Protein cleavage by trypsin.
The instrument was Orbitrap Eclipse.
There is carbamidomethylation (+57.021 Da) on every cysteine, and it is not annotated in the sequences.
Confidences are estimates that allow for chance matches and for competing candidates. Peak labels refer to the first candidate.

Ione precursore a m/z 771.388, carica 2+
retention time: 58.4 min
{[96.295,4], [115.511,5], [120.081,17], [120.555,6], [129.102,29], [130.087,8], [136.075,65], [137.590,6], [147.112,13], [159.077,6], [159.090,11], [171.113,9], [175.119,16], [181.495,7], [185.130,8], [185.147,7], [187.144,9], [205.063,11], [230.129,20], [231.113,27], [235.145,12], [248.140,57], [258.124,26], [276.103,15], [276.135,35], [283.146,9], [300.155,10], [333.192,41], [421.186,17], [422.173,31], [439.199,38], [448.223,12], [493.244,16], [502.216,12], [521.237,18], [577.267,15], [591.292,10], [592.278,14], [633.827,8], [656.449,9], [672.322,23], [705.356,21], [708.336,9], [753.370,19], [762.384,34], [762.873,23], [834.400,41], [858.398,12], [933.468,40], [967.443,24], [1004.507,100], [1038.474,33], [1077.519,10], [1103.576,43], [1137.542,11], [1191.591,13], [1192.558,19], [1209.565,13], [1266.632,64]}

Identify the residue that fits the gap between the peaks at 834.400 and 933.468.
The residue mass of valine (V) is 99.068, which matches the gap of 99.068.

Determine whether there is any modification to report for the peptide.
No modification to report.

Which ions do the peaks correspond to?
120.08: immonium F
129.10: y1-H2O
130.09: y1-NH3
136.08: immonium Y
147.11: y1
159.09: immonium W
171.11: internal VA
248.14: a2
258.12: b2-H2O
276.14: b2
300.16: internal AVE
333.19: y2
421.19: b3-H2O
422.17: b3-NH3
439.20: b3
448.22: y3
502.22: internal EKED
521.24: b4-NH3
577.27: y4
591.29: b5-H2O
592.28: b5-NH3
633.83: y10^2
705.36: y5
762.38: parent-H2O^2
762.87: parent-NH3^2
834.40: y6
933.47: y7
1004.51: y8
1077.52: b9-NH3
1103.58: y9
1192.56: b10-NH3
1266.63: y10

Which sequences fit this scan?
QFYVAVEKEDWK - 99%

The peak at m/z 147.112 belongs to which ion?
The peak at m/z 147.112 is assigned to y1, which represents the last residue (K), charge 1+.

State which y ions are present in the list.
y1, y2, y3, y4, y5, y6, y7, y8, y9 and y10.

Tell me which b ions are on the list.
b2 and b3.